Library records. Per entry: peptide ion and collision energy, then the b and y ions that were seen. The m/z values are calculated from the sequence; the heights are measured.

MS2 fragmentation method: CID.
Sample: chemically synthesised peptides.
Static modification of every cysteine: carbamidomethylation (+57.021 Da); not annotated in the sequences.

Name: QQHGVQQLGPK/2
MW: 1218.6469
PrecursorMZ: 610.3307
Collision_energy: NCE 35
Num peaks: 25
244.166 5 y2
257.124 8 b2
301.187 10 y3
335.698 3 y6++
385.232 3 y7++
394.183 5 b3
414.271 5 y4
451.205 2 b4
460.241 4 b8++
482.272 100 y9++
488.752 3 b9++
537.278 15 b10++
542.330 4 y5
546.301 11 y10++
550.273 8 b5
670.388 17 y6
678.332 2 b6
769.457 4 y7
806.390 3 b7
826.478 26 y8
919.474 3 b8
963.537 29 y9
976.496 2 b9
1073.549 48 b10
1091.596 18 y10

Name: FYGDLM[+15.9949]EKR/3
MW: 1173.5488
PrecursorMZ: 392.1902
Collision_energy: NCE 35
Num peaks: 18
152.111 1 y2++
175.119 1 y1
290.150 1 y4++
303.214 1 y2
311.139 10 b2
346.692 10 y5++
368.160 1 b3
404.205 1 y6++
432.716 100 y7++
483.187 1 b4
500.726 1 b8++
514.247 27 y8++
579.292 1 y4
596.271 1 b5
692.376 1 y5
743.307 1 b6
864.424 1 y7
872.349 1 b7

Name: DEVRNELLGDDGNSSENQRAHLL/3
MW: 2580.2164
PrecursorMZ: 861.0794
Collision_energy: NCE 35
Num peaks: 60
245.077 1 b2
245.186 1 y2
305.195 1 y5++
344.145 1 b3
382.245 9 y3
426.246 7 y7++
428.712 1 b7++
453.282 4 y4
485.254 2 b8++
490.767 1 y8++
500.246 3 b4
513.764 2 b9++
534.283 3 y9++
571.278 2 b10++
577.799 4 y10++
609.383 13 y5
614.289 3 b5
628.791 3 b11++
634.821 4 y11++
657.302 1 b12++
663.331 52 y12++
714.323 4 b13++
720.845 30 y13++
737.442 6 y6
743.332 26 b6
757.840 4 b14++
778.358 6 y14++
801.356 2 b15++
806.869 23 y15++
851.485 19 y7
856.416 1 b7
863.411 1 y16++
919.953 15 y17++
922.898 2 b17++
969.500 37 b8
980.527 10 y8
984.474 3 y18++
986.928 3 b18++
1026.521 10 b9
1041.496 4 y19++
1064.978 27 b19++
1067.559 16 y9
1100.497 100 b20++
1141.548 46 b10
1154.591 15 y10
1169.026 57 b21++
1169.081 57 y21++
1256.575 46 b11
1268.634 1 y11
1313.597 5 b12
1325.656 3 y12
1427.640 7 b13
1440.683 1 y13
1514.672 4 b14
1601.704 1 b15
1612.731 3 y15
1725.815 1 y16
1730.746 3 b16
1844.789 1 b17
1972.848 1 b18

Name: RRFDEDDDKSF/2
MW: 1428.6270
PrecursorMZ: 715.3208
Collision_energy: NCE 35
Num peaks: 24
253.118 8 y2
313.210 16 b2
381.213 51 y3
410.191 23 b6++
428.172 2 y7++
460.278 4 b3
467.704 27 b7++
485.685 3 y8++
496.240 66 y4
525.218 100 b8++
559.220 14 y9++
575.305 95 b4
589.265 57 b9++
611.267 50 y5
632.781 46 b10++
637.270 17 y10++
704.347 11 b5
819.374 52 b6
855.337 33 y7
934.401 51 b7
970.364 5 y8
1049.428 48 b8
1117.432 2 y9
1264.555 2 b10

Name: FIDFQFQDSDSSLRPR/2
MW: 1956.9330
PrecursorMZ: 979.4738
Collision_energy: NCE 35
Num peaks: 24
376.187 4 b3
428.273 1 y3
523.255 4 b4
541.357 3 y4
628.389 5 y5
651.314 7 b5
715.421 97 y6
791.884 100 y13++
798.382 9 b6
830.448 3 y7
849.398 9 y14++
892.418 2 b15++
905.940 3 y15++
917.480 60 y8
926.441 6 b7
1032.507 2 y9
1041.468 18 b8
1128.500 2 b9
1160.565 3 y10
1243.527 18 b10
1307.634 2 y11
1530.675 3 b13
1686.776 7 b14
1783.829 1 b15

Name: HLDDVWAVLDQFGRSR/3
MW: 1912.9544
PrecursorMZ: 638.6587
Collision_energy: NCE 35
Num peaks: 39
183.592 1 b3++
241.106 1 b4++
251.150 9 b2
262.151 1 y2
290.640 1 b5++
311.675 1 y5++
366.177 2 b3
375.704 10 y6++
418.252 1 y3
419.198 1 b7++
433.217 1 y7++
468.732 2 b8++
475.274 1 y4
481.204 4 b4
525.274 4 b9++
539.294 2 y9++
574.812 6 y10++
580.273 4 b5
582.788 3 b10++
622.342 3 y5
646.817 1 b11++
667.852 10 y11++
717.386 15 y12++
720.351 1 b12++
750.401 6 y6
766.352 3 b6
774.900 18 y13++
826.913 2 b14++
832.413 100 y14++
837.389 3 b7
865.427 1 y7
870.429 3 b15++
888.955 69 y15++
936.457 2 b8
978.512 1 y8
1049.542 3 b9
1148.617 1 y10
1164.568 5 b10
1292.627 1 b11

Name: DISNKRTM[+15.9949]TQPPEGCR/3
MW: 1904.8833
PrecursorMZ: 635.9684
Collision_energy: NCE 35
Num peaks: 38
229.118 3 b2
261.110 1 y4++
309.637 5 y5++
316.150 2 b3
357.698 1 b6++
358.163 41 y6++
392.171 14 y3
408.222 1 b7++
422.193 1 y7++
430.193 1 b4
521.214 6 y4
558.288 1 b5
596.293 16 b10++
596.758 16 y10++
618.266 27 y5
644.819 2 b11++
674.808 10 y11++
693.346 1 b12++
714.389 3 b6
715.319 100 y6
738.856 11 y12++
757.867 6 b13++
786.378 1 b14++
795.877 14 y13++
815.437 1 b7
839.393 69 y14++
843.378 4 y7
866.393 3 b15++
895.935 1 y15++
944.425 4 y8
962.472 1 b8
1063.520 1 b9
1091.461 1 y9
1191.579 8 b10
1192.509 5 y10
1288.631 1 b11
1348.610 1 y11
1514.727 1 b13

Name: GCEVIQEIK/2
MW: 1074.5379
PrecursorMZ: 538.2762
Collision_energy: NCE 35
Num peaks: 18
218.059 34 b2
259.153 1 y4++
260.197 12 y2
315.695 1 y5++
347.102 32 b3
365.229 1 y6++
389.239 25 y3
429.750 1 y7++
446.170 43 b4
509.766 5 y8++
517.298 57 y4
559.254 28 b5
630.382 93 y5
687.313 17 b6
729.451 73 y6
816.356 14 b7
858.493 100 y7
929.440 52 b8

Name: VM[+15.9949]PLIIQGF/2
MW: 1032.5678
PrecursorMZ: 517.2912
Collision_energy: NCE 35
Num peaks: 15
166.086 41 y1
223.108 17 y2
247.111 1 b2
344.164 1 b3
351.166 36 y3
457.248 8 b4
464.250 83 y4
570.332 98 b5
577.334 5 y5
683.416 42 b6
690.419 1 y6
787.471 2 y7
811.475 32 b7
868.496 100 b8
934.507 2 y8

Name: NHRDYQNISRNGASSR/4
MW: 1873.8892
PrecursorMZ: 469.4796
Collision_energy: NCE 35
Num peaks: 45
175.084 5 b4+++
175.095 5 y3++
175.119 5 y1
204.609 2 b3++
210.614 1 y4++
229.438 1 b5+++
239.124 1 y5++
252.109 18 b2
262.151 19 y2
296.146 1 y6++
310.139 1 b7+++
316.505 1 y9+++
343.654 35 b5++
349.183 18 y3
354.520 3 y10+++
374.196 6 y7++
376.844 18 b9+++
397.206 2 y11+++
408.210 100 b3
420.220 6 y4
466.892 1 b11+++
477.242 46 y5
485.899 5 b12+++
509.578 9 b13+++
521.247 32 b8++
523.237 27 b4
538.589 1 b14+++
564.763 3 b9++
567.600 3 b15+++
587.623 38 y15+++
591.284 50 y6
595.305 18 y11++
676.837 12 y12++
686.300 11 b5
699.835 1 b11++
728.345 3 b12++
734.350 10 y13++
747.386 1 y7
807.380 1 b14++
812.401 1 y14++
814.359 5 b6
834.418 1 y8
928.402 2 b7
947.502 1 y9
1041.486 1 b8

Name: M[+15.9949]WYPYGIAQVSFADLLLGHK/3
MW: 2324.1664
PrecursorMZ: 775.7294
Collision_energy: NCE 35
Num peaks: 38
284.172 1 y2
284.184 1 y5++
334.122 9 b2
340.726 1 y6++
341.193 1 y3
398.240 1 y7++
454.277 1 y4
497.185 20 b3
507.293 1 y9++
550.809 1 y10++
567.361 1 y5
594.238 1 b4
600.343 1 y11++
680.445 1 y6
699.891 3 y13++
756.433 1 y14++
757.301 4 b5
795.472 1 y7
814.323 1 b6
866.475 3 y16++
866.509 3 y8
915.001 100 y17++
927.407 3 b7
996.533 42 y18++
1013.578 2 y9
1089.573 3 y19++
1090.038 3 b19++
1100.610 4 y10
1126.503 1 b9
1199.678 1 y11
1225.571 1 b10
1312.603 1 b11
1327.737 1 y12
1398.774 1 y13
1459.672 1 b12
1511.858 1 y14
1568.880 1 y15
1645.736 1 b14

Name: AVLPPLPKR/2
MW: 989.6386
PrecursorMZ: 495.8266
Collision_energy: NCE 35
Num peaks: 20
171.113 5 b2
175.119 5 y1
257.179 1 y4++
284.197 5 b3
303.214 1 y2
305.705 4 y5++
354.232 100 y6++
381.250 1 b4
400.267 3 y3
410.774 31 y7++
460.308 2 y8++
478.302 6 b5
513.351 1 y4
591.386 1 b6
610.404 11 y5
688.439 1 b7
707.456 35 y6
816.534 2 b8
820.540 2 y7
919.609 1 y8